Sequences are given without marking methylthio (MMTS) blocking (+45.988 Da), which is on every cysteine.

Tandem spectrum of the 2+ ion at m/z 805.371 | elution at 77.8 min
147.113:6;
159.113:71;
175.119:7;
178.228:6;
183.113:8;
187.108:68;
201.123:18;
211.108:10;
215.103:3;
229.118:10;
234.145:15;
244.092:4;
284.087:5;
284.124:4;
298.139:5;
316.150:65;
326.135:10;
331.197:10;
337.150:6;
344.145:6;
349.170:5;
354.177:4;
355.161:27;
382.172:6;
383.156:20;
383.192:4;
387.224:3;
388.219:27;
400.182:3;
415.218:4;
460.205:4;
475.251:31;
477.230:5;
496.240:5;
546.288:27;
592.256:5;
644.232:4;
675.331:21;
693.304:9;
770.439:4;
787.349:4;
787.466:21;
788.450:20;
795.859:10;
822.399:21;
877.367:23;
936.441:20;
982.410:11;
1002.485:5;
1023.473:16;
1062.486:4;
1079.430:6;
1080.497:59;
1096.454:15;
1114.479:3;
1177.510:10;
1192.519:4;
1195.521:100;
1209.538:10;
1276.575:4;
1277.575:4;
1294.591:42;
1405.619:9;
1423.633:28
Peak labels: 147.113 [y1 +K], 234.145 [y2 +S], 331.197 [y3 +P], 388.219 [y4 +G], 475.251 [y5 +S], 546.288 [y6 +A], 675.331 [y7 +E], 822.399 [y8 +F], 936.441 [y9 +N], 1023.473 [y10 +S], 1080.497 [y11 +G], 1195.521 [y12 +D], 1294.591 [y13 +V], 1423.633 [y14 +E], 187.108 [b2 +SV], 316.150 [b3 +E], 415.218 [b4 +V], 1062.486 [y11-H2O], 1177.510 [y12-H2O], 1276.575 [y13-H2O], 1277.575 [y13-NH3], 1405.619 [y14-H2O], 298.139 [b3-H2O], 159.113 [a2], 387.224 [a4], 201.123 [int VE-CO], 211.108 [int VE-H2O], 215.103 [int VD], 229.118 [int VE], 326.135 [int EVD-H2O], 344.145 [int EVD]
Possible sequences:
- SVEVDGSNFEASGPSK (prob. 99%)
Elemental formula: C67H104N18O28 | Theoretical neutral mass: 1608.7267 Da | Matched intensity: 73% | Protein match: Interleukin enhancer-binding factor 3 (Ilf3, Q9Z1X4) | Residues: 435-450 | Specificity: one end was not made by the enzyme

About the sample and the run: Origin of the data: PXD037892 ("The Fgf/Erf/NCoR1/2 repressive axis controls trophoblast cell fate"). The material is from Mus musculus. Protease for the digest: trypsin. Fragmentation: HCD.